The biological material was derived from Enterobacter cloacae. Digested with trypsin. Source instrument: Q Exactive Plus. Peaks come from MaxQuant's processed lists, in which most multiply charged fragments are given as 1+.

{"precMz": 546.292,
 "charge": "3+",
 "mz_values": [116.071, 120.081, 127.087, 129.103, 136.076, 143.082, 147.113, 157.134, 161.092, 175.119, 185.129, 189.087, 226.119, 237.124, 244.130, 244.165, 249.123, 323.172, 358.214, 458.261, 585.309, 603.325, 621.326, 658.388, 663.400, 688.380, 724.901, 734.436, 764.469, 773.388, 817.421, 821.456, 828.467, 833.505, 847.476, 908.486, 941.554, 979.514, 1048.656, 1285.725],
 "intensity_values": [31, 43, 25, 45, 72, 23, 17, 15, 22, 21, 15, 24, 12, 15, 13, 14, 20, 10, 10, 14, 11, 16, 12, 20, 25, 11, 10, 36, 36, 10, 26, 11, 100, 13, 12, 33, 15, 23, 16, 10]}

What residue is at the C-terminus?
Lysine, K.

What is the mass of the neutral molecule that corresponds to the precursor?
That works out to 1635.854 Da: (m/z − 1.00728) × 3.

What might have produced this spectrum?
STYTDKLPLM(+15.99)INPK
Est. probability: 99%

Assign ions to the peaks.
129.103	y1-H2O
136.076	immonium Y
147.113	y1
161.092	a2
189.087	b2
244.165	y2
358.214	y3
458.261	internal TDKL
585.309	internal PLM(+15.99)IN
724.901	y12++
764.469	y7-CH4SO
828.467	y7
941.554	y8
1285.725	y11